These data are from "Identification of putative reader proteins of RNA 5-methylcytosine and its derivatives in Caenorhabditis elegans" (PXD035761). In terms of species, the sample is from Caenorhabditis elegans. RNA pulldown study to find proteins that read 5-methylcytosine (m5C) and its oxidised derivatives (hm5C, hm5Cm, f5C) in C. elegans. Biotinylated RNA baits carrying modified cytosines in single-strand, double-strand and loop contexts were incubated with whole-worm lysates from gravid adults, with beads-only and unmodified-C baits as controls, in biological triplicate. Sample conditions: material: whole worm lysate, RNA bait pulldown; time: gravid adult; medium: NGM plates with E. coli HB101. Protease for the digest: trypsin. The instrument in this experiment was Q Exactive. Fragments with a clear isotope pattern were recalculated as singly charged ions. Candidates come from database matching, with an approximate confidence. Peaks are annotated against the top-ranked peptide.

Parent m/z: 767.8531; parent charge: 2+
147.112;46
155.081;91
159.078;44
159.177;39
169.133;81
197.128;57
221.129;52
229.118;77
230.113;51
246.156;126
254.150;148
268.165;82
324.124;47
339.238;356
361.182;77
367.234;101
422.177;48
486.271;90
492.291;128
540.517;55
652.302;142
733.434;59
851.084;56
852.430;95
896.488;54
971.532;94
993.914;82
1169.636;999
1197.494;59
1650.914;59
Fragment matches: y2 +AR 246.156, y3 +D 361.182, y5 +YQ 652.302, y7 +SL 852.430, y10 +DDD 1197.494, a2 197.128
Peptide candidates:
#1 [Gln->pyro-Glu]-QLLDDDSLYQDAR: fairly confident
Mods: cyclisation to pyroglutamate on the N-terminus
Elemental formula: C65H99N17O26
Matched intensity: 16%
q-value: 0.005
From protein: Tight junction protein ZO-1 (zoo-1, Q8I103)
Species: Caenorhabditis elegans
Order not shown by the fragments: Q1-L3, S7-L8, Y9-Q10, A12-R13